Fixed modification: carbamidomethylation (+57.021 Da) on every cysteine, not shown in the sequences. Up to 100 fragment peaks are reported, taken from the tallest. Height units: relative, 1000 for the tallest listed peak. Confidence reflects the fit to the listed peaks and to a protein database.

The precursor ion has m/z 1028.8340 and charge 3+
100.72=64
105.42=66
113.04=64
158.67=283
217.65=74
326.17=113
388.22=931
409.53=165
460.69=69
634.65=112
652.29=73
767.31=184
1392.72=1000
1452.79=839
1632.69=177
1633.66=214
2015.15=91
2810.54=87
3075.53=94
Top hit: LDEDSGKADSDVADDVPVAQETVQVIPGSK
Posterior probability: 0.60
Fragment matches:
y4	388.22
b13^2	652.29
b15^2	767.31
y14	1452.79
b16	1632.69

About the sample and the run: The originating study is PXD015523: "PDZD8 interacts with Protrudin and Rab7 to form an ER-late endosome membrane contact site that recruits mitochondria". The origin of the sample is Homo sapiens. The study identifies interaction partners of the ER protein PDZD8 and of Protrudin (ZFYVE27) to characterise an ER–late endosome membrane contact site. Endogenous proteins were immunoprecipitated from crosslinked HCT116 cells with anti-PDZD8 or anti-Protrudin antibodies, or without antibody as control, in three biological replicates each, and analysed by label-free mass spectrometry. The sample: strain: HCT116; material: cells; treatment: DSP crosslinking; extract: immunoprecipitation, on-bead tryptic digest. Digestion: trypsin. MS instrument: Q Exactive Plus. Fragments with a clear isotope pattern were recalculated as singly charged ions.